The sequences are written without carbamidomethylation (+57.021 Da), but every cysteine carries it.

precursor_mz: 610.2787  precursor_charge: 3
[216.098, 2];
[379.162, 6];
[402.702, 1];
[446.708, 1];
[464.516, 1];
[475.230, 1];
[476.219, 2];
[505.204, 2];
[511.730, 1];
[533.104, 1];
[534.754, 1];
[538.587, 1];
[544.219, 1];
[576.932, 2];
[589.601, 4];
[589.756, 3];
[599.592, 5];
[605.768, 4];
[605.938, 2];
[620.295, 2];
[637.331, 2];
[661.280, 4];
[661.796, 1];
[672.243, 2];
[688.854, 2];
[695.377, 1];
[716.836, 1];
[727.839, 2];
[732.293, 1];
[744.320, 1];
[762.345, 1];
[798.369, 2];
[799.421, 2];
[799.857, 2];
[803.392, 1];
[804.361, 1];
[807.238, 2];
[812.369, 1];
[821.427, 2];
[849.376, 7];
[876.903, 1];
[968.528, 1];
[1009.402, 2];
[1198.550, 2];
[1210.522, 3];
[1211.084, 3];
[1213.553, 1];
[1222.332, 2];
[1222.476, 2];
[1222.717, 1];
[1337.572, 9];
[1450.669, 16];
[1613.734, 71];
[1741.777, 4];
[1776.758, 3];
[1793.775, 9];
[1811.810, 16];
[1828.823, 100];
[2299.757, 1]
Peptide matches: {"SQYLQK[+72.0211]CSYDEHAK": 0.90}
Precursor mass error: +2.5 ppm
Backbone bonds with an ion: 8 of 13
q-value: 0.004
Precursor neutral mass: 1827.814 Da
Peptide ends: one end was not made by the enzyme
Fragment matches:
- 216.098: b2
- 379.162: b3
- 505.204: y8++
- 620.295: b5
- 716.836: y11-H2O++
- 744.320: y6-H2O
- 762.345: y6
- 798.369: y12-H2O++
- 803.392: b6-NH3
- 849.376: y7
- 1009.402: y8
- 1337.572: y10
- 1450.669: y11
- 1613.734: y12
- 1741.777: y13
- 1828.823: p

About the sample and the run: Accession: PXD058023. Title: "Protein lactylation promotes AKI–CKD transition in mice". The analysed material came from Mus musculus. Conditions of this sample: material: kidney. Protein cleavage by trypsin. The instrument in this experiment was timsTOF Pro. Charge deconvolution was applied to those fragments whose charge was readable.